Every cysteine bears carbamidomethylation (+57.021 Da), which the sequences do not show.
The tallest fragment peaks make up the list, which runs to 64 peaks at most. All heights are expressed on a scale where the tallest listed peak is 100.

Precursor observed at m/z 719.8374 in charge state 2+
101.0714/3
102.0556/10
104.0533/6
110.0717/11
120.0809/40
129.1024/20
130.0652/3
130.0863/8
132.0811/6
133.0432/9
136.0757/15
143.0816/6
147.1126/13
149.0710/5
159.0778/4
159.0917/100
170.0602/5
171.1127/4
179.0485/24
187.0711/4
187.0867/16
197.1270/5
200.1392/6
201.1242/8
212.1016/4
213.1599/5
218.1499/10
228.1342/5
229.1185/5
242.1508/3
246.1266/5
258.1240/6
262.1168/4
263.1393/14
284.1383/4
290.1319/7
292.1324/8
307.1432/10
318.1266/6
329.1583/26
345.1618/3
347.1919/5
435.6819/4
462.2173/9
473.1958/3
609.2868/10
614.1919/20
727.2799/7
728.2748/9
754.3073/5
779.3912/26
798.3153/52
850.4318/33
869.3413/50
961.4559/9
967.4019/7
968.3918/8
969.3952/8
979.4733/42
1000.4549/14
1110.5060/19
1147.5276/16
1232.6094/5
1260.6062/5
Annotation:
| m/z | ion |
|---|---|
| 159.0917 | immonium W |
| 979.4733 | y9 |
| 120.0809 | immonium F |
| 850.4318 | y8 |
| 779.3912 | y7 |
| 329.1583 | b3 |
| 129.1024 | y1-H2O |
| 1110.5060 | y10 |
| 147.1126 | y1 |
| 218.1499 | y2 |
| 609.2868 | y5 |
| 102.0556 | immonium E |
| 462.2173 | y4 |
| 961.4559 | y9-H2O |
| 201.1242 | y2-NH3 |
| 130.0863 | y1-NH3 |
| 290.1319 | int. WM-CO |
| 258.1240 | int. AW |
| 200.1392 | y2-H2O |
| 104.0533 | immonium M |
| 318.1266 | int. WM |
| 143.0816 | b2 |
| 347.1919 | y3 |
| 171.1127 | int. GL |
| 242.1508 | int. AGL |
Candidate: AAWMEAGLFDEAK - 99%
Molecular formula: C65H95N15O20S | Calculated monoisotopic mass: 1437.6599 Da | Error: +0.3 ppm | Cleavages seen: 10 of 12 | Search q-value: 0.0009 | Organism: Nematostella vectensis | Observed mass: 1437.660 Da | Termini: one end was not made by the enzyme | Order not fixed by the main ion series: G7-L8

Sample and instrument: Biological source: Nematostella vectensis. The digest was prepared with trypsin. Analysis was carried out on Q Exactive. Fragment peaks have been charge-reduced to 1+ wherever their charge could be determined.